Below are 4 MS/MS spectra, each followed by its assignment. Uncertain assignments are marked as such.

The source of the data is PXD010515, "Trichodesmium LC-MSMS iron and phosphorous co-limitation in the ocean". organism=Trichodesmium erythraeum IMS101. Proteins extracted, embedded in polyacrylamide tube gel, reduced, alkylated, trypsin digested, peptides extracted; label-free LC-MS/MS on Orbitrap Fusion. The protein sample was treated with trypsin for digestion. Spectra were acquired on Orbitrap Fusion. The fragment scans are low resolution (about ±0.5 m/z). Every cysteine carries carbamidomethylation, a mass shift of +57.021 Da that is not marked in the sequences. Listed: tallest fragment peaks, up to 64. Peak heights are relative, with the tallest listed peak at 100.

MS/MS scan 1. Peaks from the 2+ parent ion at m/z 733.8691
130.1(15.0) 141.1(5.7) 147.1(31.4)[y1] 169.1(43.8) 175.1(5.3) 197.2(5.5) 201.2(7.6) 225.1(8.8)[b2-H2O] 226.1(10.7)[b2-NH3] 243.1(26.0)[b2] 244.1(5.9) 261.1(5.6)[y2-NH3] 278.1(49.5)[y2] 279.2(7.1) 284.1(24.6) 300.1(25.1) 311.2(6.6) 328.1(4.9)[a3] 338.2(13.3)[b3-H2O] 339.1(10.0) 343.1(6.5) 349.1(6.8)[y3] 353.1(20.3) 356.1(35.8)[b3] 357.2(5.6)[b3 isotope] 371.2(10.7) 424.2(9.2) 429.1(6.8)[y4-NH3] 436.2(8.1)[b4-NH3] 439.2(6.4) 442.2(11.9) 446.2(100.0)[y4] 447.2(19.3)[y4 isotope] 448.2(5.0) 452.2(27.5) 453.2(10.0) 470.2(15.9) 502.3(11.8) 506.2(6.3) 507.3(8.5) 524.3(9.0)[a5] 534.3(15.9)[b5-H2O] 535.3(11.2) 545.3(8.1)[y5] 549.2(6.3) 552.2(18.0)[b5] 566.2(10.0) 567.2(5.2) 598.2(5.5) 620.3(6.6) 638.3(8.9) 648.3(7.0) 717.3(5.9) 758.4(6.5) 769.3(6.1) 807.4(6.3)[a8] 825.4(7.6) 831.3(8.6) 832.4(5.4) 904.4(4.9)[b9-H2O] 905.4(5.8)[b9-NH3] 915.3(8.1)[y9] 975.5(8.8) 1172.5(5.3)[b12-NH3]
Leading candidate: QNLPVPGESVPAMQ
Posterior probability: 0.99
Modifications: none
Mass error: +0.1 ppm

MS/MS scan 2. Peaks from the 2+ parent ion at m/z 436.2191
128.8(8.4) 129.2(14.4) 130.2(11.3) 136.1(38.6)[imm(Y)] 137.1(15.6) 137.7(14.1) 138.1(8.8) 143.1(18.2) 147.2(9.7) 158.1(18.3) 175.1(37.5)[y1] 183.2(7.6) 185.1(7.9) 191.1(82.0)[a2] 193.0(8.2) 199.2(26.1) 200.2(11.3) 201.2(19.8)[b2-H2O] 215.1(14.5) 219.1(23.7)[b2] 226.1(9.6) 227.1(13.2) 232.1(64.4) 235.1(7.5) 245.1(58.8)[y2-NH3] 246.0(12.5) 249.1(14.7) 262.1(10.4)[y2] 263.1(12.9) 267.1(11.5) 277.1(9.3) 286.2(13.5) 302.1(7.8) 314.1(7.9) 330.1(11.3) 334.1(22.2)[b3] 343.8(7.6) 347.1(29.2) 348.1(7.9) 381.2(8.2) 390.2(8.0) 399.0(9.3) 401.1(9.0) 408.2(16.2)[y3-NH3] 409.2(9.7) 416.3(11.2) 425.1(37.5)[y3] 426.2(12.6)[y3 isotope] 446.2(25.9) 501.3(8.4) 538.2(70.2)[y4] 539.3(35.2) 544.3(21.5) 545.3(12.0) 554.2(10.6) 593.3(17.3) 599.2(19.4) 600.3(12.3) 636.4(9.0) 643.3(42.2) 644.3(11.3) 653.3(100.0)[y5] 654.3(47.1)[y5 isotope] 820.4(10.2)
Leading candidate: AFDIYSR
Posterior probability: 0.60
Alternatives: AFDLYSR 0.40
Mass alone cannot separate the I and L versions.

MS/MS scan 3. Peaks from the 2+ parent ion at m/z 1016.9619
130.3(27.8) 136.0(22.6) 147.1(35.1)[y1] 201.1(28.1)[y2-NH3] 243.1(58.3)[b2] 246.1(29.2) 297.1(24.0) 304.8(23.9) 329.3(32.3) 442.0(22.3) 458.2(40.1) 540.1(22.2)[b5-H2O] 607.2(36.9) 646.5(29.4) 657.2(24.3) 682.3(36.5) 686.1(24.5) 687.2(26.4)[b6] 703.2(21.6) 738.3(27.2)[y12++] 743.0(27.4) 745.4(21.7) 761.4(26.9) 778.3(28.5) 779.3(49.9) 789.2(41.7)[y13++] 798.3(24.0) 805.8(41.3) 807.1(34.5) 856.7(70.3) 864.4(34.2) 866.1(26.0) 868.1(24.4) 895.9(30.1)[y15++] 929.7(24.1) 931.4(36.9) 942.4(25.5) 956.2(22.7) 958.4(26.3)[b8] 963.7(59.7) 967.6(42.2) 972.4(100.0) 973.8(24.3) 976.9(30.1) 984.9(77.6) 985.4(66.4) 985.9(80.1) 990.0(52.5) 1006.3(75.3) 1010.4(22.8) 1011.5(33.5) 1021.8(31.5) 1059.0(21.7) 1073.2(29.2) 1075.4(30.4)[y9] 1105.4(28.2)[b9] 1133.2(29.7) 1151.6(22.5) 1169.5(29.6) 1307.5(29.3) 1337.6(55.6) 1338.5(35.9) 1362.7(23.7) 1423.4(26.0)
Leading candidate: IEVDTERDFFM[Oxidation]SAEEAK
Posterior probability: 0.99
Modifications: oxidation on M11
Mass error: -0.1 ppm

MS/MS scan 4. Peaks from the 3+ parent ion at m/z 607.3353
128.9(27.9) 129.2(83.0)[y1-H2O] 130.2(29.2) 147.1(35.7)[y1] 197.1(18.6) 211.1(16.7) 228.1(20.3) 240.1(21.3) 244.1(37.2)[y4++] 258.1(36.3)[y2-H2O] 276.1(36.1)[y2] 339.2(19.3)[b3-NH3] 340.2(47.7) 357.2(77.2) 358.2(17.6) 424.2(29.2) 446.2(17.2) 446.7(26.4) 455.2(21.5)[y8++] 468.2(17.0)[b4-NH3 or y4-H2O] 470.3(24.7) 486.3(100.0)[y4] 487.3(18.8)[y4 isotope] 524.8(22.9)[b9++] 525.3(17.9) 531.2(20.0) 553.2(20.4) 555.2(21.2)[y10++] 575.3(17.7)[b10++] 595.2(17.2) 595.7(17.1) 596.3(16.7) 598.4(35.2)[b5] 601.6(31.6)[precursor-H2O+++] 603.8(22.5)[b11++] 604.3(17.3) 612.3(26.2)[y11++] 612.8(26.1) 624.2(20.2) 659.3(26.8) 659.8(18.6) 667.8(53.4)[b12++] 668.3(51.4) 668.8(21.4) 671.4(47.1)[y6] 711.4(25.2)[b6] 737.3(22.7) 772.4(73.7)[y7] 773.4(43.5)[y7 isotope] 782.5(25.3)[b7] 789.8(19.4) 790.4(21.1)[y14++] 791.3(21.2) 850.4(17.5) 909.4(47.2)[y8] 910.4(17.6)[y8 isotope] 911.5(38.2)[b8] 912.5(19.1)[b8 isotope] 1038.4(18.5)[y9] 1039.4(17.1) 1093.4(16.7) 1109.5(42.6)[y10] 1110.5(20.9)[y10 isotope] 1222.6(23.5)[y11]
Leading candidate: KLNELLAEHTGQPLEK
Posterior probability: 0.99
Modifications: none
Mass error: +0.1 ppm